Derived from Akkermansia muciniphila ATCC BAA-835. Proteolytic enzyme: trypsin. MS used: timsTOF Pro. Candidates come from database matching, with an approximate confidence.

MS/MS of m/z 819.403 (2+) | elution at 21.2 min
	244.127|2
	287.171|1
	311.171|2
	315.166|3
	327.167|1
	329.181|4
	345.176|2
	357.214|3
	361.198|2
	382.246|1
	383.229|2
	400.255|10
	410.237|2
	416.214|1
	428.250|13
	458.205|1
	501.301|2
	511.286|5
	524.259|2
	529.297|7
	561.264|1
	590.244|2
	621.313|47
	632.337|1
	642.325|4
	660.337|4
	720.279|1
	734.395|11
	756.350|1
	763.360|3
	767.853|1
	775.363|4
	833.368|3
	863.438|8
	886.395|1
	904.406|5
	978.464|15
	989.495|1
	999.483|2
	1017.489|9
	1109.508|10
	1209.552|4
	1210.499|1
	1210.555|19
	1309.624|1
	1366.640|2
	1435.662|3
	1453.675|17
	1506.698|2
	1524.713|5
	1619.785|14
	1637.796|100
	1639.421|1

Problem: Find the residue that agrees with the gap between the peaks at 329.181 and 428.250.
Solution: gap=99.069; residue=valine (V); residue mass=99.068

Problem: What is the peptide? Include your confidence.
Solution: LASGVTMDELPYWR 0.99

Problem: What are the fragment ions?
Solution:
361.198  y2+
524.259  y3+
621.313  y4+
734.395  y5+
863.438  y6+
978.464  y7+
1109.508  y8+
1210.555  y9+
1309.624  y10+
1366.640  y11+
1453.675  y12+
1524.713  y13+
329.181  b4+
428.250  b5+
529.297  b6+
660.337  b7+
775.363  b8+
904.406  b9+
1017.489  b10+
1435.662  y12-H2O+
1506.698  y13-H2O+
311.171  b4-H2O+
410.237  b5-H2O+
511.286  b6-H2O+
642.325  b7-H2O+
886.395  b9-H2O+
999.483  b10-H2O+
400.255  a5+
501.301  a6+
989.495  a10+
1637.796  precursor+
244.127  internal SGV
315.166  internal ASGV
345.176  internal SGVT

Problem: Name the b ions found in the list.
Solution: b4, b5, b6, b7, b8, b9 and b10.

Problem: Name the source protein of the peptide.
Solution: Carbamoyl phosphate synthase large chain (carB, B2UPH5), residues 325 to 338.

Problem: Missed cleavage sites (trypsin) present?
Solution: No missed sites.

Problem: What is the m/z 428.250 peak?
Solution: You are looking at b5+ at m/z 428.250, which corresponds to the first 5 residues (LASGV), charge 1+.